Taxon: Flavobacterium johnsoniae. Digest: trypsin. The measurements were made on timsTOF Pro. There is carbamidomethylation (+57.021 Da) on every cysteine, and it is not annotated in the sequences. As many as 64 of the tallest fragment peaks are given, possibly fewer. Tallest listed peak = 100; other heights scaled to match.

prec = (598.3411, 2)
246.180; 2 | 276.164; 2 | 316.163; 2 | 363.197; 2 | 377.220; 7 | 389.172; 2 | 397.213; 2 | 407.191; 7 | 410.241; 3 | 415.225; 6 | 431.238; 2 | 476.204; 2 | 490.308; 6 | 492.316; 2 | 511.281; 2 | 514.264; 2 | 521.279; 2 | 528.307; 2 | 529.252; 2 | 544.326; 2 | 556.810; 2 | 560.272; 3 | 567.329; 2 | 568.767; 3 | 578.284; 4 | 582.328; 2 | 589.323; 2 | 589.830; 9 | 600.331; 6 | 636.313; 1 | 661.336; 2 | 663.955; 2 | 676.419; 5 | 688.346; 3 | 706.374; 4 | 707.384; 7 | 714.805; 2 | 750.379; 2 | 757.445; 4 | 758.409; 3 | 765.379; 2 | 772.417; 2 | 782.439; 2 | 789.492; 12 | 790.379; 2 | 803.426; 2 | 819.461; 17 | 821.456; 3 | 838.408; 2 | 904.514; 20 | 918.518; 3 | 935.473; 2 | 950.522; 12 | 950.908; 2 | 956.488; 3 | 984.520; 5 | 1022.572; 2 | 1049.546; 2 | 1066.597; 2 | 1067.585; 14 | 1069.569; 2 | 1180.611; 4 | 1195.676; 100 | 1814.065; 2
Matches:
1) KYDLSVIMVK | 99%
Modified residues: none | Calculated monoisotopic mass: 1194.6682 Da | Precursor mass error: -0.5 ppm | Cleavages seen: 7 of 9 | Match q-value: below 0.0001 | Measured neutral mass: 1194.668 Da
Fragment ions:
246.180; 2 [y2] | 276.164; 2 [?] | 316.163; 2 [?] | 363.197; 2 [?] | 377.220; 7 [y3] | 389.172; 2 [?] | 397.213; 2 [?] | 407.191; 7 [b3] | 410.241; 3 [b7++] | 415.225; 6 [?] | 431.238; 2 [?] | 476.204; 2 [?] | 490.308; 6 [y4] | 492.316; 2 [?] | 511.281; 2 [?] | 514.264; 2 [?] | 521.279; 2 [?] | 528.307; 2 [?] | 529.252; 2 [?] | 544.326; 2 [?] | 556.810; 2 [?] | 560.272; 3 [?] | 567.329; 2 [?] | 568.767; 3 [?] | 578.284; 4 [?] | 582.328; 2 [?] | 589.323; 2 [?] | 589.830; 9 [parent-NH3++] | 600.331; 6 [?] | 636.313; 1 [?] | 661.336; 2 [?] | 663.955; 2 [?] | 676.419; 5 [y6] | 688.346; 3 [?] | 706.374; 4 [b6] | 707.384; 7 [?] | 714.805; 2 [?] | 750.379; 2 [?] | 757.445; 4 [?] | 758.409; 3 [?] | 765.379; 2 [?] | 772.417; 2 [?] | 782.439; 2 [?] | 789.492; 12 [y7] | 790.379; 2 [?] | 803.426; 2 [?] | 819.461; 17 [b7] | 821.456; 3 [?] | 838.408; 2 [?] | 904.514; 20 [y8] | 918.518; 3 [?] | 935.473; 2 [?] | 950.522; 12 [?] | 950.908; 2 [?] | 956.488; 3 [?] | 984.520; 5 [?] | 1022.572; 2 [?] | 1049.546; 2 [?] | 1066.597; 2 [?] | 1067.585; 14 [y9] | 1069.569; 2 [?] | 1180.611; 4 [?] | 1195.676; 100 [parent] | 1814.065; 2 [?]